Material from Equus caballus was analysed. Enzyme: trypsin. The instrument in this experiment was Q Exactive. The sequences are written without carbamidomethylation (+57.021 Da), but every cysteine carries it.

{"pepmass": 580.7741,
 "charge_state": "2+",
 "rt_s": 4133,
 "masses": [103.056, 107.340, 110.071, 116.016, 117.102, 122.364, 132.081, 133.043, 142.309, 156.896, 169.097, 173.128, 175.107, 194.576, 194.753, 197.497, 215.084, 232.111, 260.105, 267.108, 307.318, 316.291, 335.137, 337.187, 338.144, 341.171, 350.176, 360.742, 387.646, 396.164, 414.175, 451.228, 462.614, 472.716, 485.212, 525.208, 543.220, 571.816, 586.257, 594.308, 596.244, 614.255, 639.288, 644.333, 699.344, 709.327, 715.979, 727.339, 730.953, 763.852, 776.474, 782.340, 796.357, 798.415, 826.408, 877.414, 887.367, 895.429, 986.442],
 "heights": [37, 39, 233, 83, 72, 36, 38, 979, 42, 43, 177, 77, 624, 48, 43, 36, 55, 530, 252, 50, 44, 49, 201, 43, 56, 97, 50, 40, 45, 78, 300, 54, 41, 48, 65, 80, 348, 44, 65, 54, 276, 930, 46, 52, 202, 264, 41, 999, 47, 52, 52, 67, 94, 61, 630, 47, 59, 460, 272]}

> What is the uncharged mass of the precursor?
Mass (neutral) 1159.534 Da, computed as (m/z − 1.00728) × 2.

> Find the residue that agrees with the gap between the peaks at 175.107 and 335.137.
Between the peaks lies a gap of 160.030, matching cysteine (C) with carbamidomethylation, for which the residue mass is 160.031.

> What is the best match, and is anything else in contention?
EFHEAIVCVG
Chance of being right: 0.99

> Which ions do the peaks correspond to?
{"b6": 727.339, "imm(C(cam))": 133.043, "b5": 614.255, "b7": 826.408, "y2": 175.107, "internal VC-28": 232.111, "b4": 543.220, "b3": 414.175, "b5-18": 596.244, "b8": 986.442, "b6-18": 709.327, "internal VC": 260.105, "imm(H)": 110.071, "a6": 699.344, "y3": 335.137, "b4-18": 525.208, "b3-18": 396.164, "a5": 586.257, "internal FHEA": 485.212, "a7": 798.415, "internal HEA": 338.144, "internal HEAI": 451.228, "internal HE": 267.108}